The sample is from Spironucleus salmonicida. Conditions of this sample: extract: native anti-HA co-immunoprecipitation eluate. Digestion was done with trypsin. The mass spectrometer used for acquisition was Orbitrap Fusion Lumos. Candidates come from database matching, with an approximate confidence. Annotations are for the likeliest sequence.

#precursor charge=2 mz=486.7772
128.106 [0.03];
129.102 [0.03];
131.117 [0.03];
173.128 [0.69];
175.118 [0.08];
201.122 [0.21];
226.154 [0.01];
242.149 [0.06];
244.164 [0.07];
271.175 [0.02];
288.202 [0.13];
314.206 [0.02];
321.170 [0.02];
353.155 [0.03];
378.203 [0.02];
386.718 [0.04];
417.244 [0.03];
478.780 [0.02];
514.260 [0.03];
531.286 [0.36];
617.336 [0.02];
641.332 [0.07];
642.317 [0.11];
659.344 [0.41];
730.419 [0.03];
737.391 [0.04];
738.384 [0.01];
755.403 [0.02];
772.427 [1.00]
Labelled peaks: 175.118 [y1 +R] | 288.202 [y2 +L] | 417.244 [y3 +E] | 531.286 [y4 +N] | 659.344 [y5 +Q] | 772.427 [y6 +L] | 386.718 [y6²⁺] | 201.122 [b2 +SI] | 314.206 [b3 +L] | 271.175 [y2-NH3] | 514.260 [y4-NH3] | 641.332 [y5-H2O] | 642.317 [y5-NH3] | 321.170 [y5-H2O²⁺] | 755.403 [y6-NH3] | 378.203 [y6-NH3²⁺] | 173.128 [a2] | 242.149 [internal LQ]
Call: SILQNELR (99%)
Mods: none
Theoretical neutral mass: 971.5400 Da
Precursor error: -0.2 ppm
Matched intensity: 91%
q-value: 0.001
Protein: Flagellar associated protein (SS50377_11648, V6LVE9)
Position in protein: 623-630
Protein's organism: Spironucleus salmonicida
Observed mass: 971.540 Da
Residues whose order the peaks leave open: S1-I2